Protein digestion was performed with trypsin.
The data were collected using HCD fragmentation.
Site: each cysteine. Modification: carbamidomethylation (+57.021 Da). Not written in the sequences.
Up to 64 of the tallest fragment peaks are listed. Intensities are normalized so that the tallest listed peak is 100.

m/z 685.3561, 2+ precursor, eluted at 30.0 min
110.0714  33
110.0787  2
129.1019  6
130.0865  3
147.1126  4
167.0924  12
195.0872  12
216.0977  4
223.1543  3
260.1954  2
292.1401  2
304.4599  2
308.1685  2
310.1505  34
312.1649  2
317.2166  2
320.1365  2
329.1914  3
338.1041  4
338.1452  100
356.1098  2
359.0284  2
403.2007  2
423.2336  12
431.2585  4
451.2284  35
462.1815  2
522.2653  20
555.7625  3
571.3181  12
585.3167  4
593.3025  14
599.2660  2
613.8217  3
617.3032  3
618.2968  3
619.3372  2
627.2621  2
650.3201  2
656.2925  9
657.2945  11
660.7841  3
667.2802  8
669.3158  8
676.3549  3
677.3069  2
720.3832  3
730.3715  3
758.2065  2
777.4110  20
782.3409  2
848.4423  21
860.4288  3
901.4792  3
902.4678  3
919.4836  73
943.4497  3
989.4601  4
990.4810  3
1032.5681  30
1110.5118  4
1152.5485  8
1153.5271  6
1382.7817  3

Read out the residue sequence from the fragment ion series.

For precursor m/z 685.3561 and charge 2+: neutral mass 1368.698 Da.

y series, read from the C-terminus, starting from water plus a proton (19.018):
y1 147.1126: +128.0948 = K
y2 260.1954: +113.0828 = L/I
y3 317.2166: +57.0212 = G
y4 431.2585: +114.0419 = N
y6 619.3372: +188.0787 = a gap that may be G + M, or S + T (this step gives no order)
y7 720.3832: +101.0460 = T
y8 777.4110: +57.0278 = G
y9 848.4423: +71.0313 = A
y10 919.4836: +71.0413 = A
y11 1032.5681: +113.0845 = L/I
Last y ion to MH+: 337.14 = a stretch that the mass alone does not identify

b series from the N-terminal end, starting value H+ (1.007):
b? 338.1452: +337.1379 = a stretch that the mass alone does not identify
b? 451.2284: +113.0832 = L/I
b? 522.2653: +71.0369 = A
b? 593.3025: +71.0372 = A
b? 650.3201: +57.0176 = G
b? 1110.5118: +460.1917 = a stretch that the mass alone does not identify
Remaining mass between the last b ion and MH+ - H2O: 241.18 = a gap that may be K + L/I (this step gives no order)

These singly charged ions give only part of the sequence: (337.1379 Da)LAAGT(188.0787 Da)NGLK. Any L could be I.

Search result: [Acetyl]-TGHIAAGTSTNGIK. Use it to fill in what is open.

The gap of 337.1379 is [Acetyl]-TGH, calculated 337.139.
The gap of 188.0787 is ST, calculated 188.080.
Whole peptide: calculated 1368.700 Da, measured 1368.698.

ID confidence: 0.99
Interpreted peaks:
110.0714  imm H
129.1019  y(1)-H2O
130.0865  y(1)-NH3
147.1126  y(1)
167.0924  int(GH-CO)
195.0872  int(GH)
216.0977  int(TN)
260.1954  y(2)
308.1685  int(GHI)
310.1505  a(3)
317.2166  y(3)
320.1365  b(3)-H2O
338.1452  b(3)
423.2336  a(4)
431.2585  y(4)
451.2284  b(4)
522.2653  b(5)
555.7625  b(12)++
585.3167  y(12)++
593.3025  b(6)
613.8217  y(13)++
619.3372  y(6)
650.3201  b(7)
676.3549  prec-H2O++
720.3832  y(7)
777.4110  y(8)
848.4423  y(9)
901.4792  y(10)-H2O
902.4678  y(10)-NH3
919.4836  y(10)
1032.5681  y(11)
1110.5118  b(12)